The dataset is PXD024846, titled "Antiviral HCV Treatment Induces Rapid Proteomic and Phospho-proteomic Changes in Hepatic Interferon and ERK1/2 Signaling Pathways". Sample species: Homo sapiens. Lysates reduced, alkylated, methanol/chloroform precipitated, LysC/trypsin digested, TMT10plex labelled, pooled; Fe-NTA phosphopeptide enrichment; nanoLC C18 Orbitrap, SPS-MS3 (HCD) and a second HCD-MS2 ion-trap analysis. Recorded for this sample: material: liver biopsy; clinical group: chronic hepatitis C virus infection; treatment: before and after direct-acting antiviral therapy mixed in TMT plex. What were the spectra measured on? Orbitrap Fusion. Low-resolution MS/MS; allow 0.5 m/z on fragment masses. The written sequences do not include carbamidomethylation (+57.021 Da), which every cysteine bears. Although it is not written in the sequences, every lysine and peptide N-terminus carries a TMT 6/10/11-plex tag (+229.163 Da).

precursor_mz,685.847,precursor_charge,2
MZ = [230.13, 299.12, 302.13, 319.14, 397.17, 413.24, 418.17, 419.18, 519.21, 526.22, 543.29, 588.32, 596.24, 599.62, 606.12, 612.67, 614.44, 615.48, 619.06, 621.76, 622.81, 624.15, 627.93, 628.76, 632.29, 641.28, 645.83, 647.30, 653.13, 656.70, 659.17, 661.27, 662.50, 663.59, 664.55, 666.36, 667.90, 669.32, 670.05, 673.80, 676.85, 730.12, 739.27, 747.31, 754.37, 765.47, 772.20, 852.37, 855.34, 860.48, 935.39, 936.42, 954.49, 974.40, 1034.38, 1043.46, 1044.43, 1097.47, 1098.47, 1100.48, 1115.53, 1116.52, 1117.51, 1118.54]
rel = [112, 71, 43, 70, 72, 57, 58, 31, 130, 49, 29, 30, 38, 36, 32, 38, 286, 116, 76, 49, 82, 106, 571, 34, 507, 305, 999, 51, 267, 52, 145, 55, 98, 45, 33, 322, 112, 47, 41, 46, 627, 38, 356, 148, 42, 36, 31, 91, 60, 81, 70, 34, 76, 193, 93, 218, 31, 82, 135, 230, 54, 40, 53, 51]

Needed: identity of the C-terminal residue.
Arginine, i.e. R.

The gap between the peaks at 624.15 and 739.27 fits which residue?
The spacing of 115.12 matches aspartate (D), whose residue mass is 115.03.

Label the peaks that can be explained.
| m/z | ion |
|---|---|
| 319.14 | y3 +GSR |
| 418.17 | y4 +V |
| 519.21 | y5 +T |
| 632.29 | y6 +I |
| 747.31 | y7 +D |
| 860.48 | y8 +L |
| 974.40 | y9 +N |
| 397.17 | b1 +S(+79.97) |
| 624.15 | b3 +NL |
| 739.27 | b4 +D |
| 852.37 | b5 +I |
| 302.13 | y3-NH3 |
| 413.24 | b2-H3PO4 |
| 526.22 | b3-H3PO4 |
| 606.12 | b3-H2O |
| 641.28 | b4-H3PO4 |
| 754.37 | b5-H3PO4 |
| 855.34 | b6-H3PO4 |
| 935.39 | b6-H2O |
| 954.49 | b7-H3PO4 |
| 1034.38 | b7-H2O |
| 1098.47 | b9-H3PO4 |
| 596.24 | a3 |
| 676.85 | parent-H2O 2+ |

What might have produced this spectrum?
S(+79.97)NLDITVGSR (confident, 99%)

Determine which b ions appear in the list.
b1, b3, b4 and b5.

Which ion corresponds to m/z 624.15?
The identity of the m/z 624.15 peak is b3: the first 3 residues (SNL), charge 1+.